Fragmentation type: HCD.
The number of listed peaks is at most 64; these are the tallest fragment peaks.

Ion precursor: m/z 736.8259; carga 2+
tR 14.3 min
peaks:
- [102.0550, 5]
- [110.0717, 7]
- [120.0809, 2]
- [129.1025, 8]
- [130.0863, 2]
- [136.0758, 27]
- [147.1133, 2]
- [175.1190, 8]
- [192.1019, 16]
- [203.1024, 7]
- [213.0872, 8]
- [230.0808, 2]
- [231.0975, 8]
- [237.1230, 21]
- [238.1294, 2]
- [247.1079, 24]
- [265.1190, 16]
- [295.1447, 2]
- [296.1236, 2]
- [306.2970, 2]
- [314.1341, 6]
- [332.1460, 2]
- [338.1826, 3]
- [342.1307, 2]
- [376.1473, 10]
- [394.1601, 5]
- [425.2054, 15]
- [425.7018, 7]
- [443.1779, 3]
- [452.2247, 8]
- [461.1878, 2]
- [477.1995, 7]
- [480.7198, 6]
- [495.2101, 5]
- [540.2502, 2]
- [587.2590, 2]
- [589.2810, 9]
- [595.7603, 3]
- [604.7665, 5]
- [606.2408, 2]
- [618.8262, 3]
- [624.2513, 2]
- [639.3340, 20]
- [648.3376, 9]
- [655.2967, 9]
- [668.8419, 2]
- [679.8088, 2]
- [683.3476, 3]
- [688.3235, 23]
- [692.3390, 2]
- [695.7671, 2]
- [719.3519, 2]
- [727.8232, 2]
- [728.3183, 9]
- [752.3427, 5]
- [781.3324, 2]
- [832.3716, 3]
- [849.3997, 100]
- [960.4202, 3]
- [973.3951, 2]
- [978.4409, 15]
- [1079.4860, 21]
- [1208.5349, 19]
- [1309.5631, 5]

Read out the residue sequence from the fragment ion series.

The uncharged mass of the precursor at m/z 736.8259 (2+) is 1471.637 Da.

Take water plus a proton (19.018) as the start and read the y series from the C-terminus:
y1 175.1190: +156.1012 = R
y2 338.1826: +163.0636 = Y
y3 452.2247: +114.0421 = N
y4 589.2810: +137.0563 = H
y5 752.3427: +163.0617 = Y
y6 849.3997: +97.0570 = P
y7 978.4409: +129.0412 = E
y8 1079.4860: +101.0451 = T
y9 1208.5349: +129.0489 = E
y10 1309.5631: +101.0282 = T
Interval from the last y ion to the full peptide (MH+): 163.08 = Y

For the b series, read from the N-terminus and start from a proton (1.007):
b2 265.1190: +264.1117 = a gap that fits T + Y (order open)
b3 394.1601: +129.0411 = E
b4 495.2101: +101.0500 = T
b5 624.2513: +129.0412 = E

It matches YTETEPYHNYR, which is 1471.637 Da by calculation.

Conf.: high
What each peak is:
102.06,imm(E)
110.07,imm(H)
136.08,imm(Y)
175.12,y1
203.10,int TE-CO
213.09,int TE-H2O
231.10,int TE
237.12,a2
247.11,b2-H2O
265.12,b2
314.13,int TET-H2O
332.15,int TET
338.18,y2
376.15,b3-H2O
394.16,b3
425.21,y6²⁺
452.22,y3
461.19,int TETE
477.20,b4-H2O
480.72,y7-H2O²⁺
495.21,b4
540.25,y8²⁺
589.28,y4
595.76,y9-H2O²⁺
604.77,y9²⁺
606.24,b5-H2O
624.25,b5
655.30,y10²⁺
727.82,precursor-H2O²⁺
728.32,precursor-NH3²⁺
752.34,y5
832.37,y6-NH3
849.40,y6
960.42,y7-H2O
978.44,y7
1079.49,y8
1208.53,y9
1309.56,y10